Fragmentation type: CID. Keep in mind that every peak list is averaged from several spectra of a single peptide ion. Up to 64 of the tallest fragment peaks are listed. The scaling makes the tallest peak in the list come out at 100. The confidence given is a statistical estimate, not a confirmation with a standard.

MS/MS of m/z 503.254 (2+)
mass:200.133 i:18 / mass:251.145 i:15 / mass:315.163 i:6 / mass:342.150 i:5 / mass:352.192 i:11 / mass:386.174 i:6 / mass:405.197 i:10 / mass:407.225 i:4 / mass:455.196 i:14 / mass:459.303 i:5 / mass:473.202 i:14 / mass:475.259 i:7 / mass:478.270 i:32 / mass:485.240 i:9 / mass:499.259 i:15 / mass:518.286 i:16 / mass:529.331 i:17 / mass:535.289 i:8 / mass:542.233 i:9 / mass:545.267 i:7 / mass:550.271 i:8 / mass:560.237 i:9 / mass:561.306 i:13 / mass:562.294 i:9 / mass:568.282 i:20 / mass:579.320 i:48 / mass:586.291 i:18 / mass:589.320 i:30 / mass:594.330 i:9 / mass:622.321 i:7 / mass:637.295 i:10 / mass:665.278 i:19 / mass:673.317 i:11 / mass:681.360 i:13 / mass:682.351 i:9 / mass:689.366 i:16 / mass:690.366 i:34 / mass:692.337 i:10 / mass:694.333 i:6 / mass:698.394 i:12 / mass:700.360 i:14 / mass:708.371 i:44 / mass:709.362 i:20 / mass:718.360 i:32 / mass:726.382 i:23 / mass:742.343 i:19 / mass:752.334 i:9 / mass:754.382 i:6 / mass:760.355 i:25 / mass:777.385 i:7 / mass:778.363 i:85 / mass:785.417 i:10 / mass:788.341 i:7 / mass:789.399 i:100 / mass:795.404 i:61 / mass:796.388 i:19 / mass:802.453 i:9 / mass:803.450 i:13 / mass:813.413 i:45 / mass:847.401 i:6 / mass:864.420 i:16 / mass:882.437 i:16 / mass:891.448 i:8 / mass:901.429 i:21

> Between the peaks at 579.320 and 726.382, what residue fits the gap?
Subtraction gives 147.062, which matches the residue mass of phenylalanine (F) (147.068).

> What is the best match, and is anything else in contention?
{"NIIHTFSSS": 0.99}

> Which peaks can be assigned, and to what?
200.133 is a2, 251.145 is internal IH, 352.192 is internal IHT, 386.174 is internal HTF, 473.202 is internal HTFS, 478.270 is b4, 499.259 is internal IHTF, 561.306 is b5-H2O, 562.294 is b5-NH3, 579.320 is b5, 665.278 is y6, 698.394 is a6, 708.371 is b6-H2O, 709.362 is b6-NH3, 726.382 is b6, 760.355 is y7-H2O, 778.363 is y7, 785.417 is a7, 795.404 is b7-H2O, 796.388 is b7-NH3, 813.413 is b7, 882.437 is b8-H2O, 891.448 is y8

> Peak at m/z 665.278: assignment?
m/z 665.278 is assigned as y6, that is, the last 6 residues (HTFSSS), charge 1+.

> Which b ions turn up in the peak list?
b4, b5, b6 and b7.

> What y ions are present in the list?
y6, y7 and y8.